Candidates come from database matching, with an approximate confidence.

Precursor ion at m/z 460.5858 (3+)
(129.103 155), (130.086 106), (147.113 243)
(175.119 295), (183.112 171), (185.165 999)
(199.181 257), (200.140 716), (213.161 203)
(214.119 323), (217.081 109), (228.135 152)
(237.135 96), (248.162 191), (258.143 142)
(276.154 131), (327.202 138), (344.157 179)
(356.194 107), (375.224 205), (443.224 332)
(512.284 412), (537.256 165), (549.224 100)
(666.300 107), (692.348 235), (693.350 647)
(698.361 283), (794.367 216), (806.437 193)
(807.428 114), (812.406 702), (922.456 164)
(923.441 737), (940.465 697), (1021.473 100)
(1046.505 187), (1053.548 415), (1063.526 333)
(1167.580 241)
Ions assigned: 147.113 [y1 +K] | 276.154 [y2 +E] | 375.224 [y3 +V] | 512.284 [y4 +H] | 698.361 [y5 +W] | 812.406 [y6 +N] | 940.465 [y7 +Q] | 1053.548 [y8 +L] | 1167.580 [y9 +N] | 213.161 [b2 +IV] | 327.202 [b3 +N] | 129.103 [y1-H2O] | 130.086 [y1-NH3] | 258.143 [y2-H2O] | 922.456 [y7-H2O] | 923.441 [y7-NH3] | 185.165 [a2] | 200.140 [internal NL-CO] | 214.119 [internal VN] | 228.135 [internal NL] | 237.135 [internal HV] | 356.194 [internal NLQ] | 537.256 [internal NWHV]
Possible peptides:
  IVNLQNWHVEK - firm, 99%
Mods: none | Elemental formula: C63H98N18O17 | Calculated mass: 1378.7357 Da | Precursor error: -0.1 ppm | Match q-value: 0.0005 | From protein: Steroidogenic acute regulatory protein-like (LOC113499851, A0A7E5W6T1) | Measured neutral mass: 1378.736 Da

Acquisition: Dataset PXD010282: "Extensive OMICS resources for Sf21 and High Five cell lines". The study's record names Spodoptera frugiperda and Trichoplusia ni. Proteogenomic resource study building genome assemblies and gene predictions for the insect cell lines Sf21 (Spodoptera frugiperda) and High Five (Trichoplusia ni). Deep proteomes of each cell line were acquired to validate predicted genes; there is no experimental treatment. Experimental condition: strain: High Five; material: cells; extract: tryptic peptides, high pH reversed-phase prefractionated; method: MaxQuant Andromeda peak list, HCD FTMS. Cleavage enzyme: trypsin. The peak lists were processed by MaxQuant, which moves fragments of known charge to their 1+ m/z.